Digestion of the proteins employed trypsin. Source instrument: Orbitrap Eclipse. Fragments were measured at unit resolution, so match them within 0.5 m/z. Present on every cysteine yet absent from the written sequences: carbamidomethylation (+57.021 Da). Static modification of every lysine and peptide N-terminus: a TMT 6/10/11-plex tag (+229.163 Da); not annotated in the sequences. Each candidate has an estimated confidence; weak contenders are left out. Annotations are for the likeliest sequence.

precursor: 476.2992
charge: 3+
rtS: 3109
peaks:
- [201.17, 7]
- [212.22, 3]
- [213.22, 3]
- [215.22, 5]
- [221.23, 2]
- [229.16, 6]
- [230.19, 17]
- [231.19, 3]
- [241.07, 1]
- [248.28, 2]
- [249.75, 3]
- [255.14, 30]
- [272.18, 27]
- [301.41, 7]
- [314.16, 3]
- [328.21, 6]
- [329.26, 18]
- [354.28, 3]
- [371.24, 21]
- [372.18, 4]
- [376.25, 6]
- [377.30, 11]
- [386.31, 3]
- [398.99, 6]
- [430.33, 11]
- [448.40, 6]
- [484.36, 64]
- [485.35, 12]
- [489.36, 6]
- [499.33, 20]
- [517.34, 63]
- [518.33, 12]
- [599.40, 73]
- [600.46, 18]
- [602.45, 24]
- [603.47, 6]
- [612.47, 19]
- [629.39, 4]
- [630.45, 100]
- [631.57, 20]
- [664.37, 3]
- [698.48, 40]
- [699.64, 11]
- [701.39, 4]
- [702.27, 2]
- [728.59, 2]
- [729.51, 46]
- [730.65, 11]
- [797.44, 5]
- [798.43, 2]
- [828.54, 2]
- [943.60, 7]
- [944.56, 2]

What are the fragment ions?
y2 at 272.18; y3 at 371.24; y4 at 484.36; y5 at 599.40; y6 at 698.48; y7 at 797.44; b1 at 329.26; b2 at 430.33; b3 at 517.34; b4 at 630.45; b5 at 729.51; b6 at 828.54; b7 at 943.60; y2-NH3 at 255.14; y3-NH3 at 354.28; b4-H2O at 612.47; a3 at 489.36; a4 at 602.45; y9++ or b3-H2O at 499.33; y3 M+1 at 372.18; y4 M+1 at 485.35; b3 M+1 at 518.33; y5 M+1 at 600.46; b4 M+1 at 631.57; y6 M+1 at 699.64; b5 M+1 at 730.65; y7 M+1 at 798.43; b7 M+1 at 944.56

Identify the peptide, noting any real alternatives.
VTSLVVDIVPR (high, 99%)

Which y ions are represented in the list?
y2, y3, y4, y5, y6 and y7.